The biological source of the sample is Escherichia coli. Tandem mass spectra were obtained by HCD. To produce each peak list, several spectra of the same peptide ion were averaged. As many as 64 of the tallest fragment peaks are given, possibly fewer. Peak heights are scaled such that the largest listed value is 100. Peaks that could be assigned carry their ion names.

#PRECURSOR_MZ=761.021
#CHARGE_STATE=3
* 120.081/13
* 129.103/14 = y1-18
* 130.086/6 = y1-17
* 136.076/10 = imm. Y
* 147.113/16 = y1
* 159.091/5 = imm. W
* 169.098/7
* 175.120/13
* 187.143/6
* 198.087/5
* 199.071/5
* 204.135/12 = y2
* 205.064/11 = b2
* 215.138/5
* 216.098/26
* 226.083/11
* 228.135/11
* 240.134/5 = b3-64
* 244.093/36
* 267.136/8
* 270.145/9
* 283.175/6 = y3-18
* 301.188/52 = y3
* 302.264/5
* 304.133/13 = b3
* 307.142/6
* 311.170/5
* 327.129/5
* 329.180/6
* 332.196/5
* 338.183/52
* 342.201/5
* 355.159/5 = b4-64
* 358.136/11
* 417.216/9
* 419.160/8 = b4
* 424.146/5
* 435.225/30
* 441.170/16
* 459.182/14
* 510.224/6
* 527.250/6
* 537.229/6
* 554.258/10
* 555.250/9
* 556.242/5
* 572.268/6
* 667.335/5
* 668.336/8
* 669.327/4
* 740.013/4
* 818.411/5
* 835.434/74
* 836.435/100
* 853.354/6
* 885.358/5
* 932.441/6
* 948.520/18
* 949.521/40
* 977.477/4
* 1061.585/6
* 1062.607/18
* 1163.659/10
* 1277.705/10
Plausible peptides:
1. M[+15.9949]GVDPWHNWEAHYEVLPGK: 90%
Modifications: oxidation on M1; Formula: C105H145N27O29S; Calculated mass: 2280.0422 Da; Share of listed intensity explained: 19%; Bond coverage: 6 of 18; From protein: DNA topoisomerase 1 (topA, P06612); Organism: Escherichia coli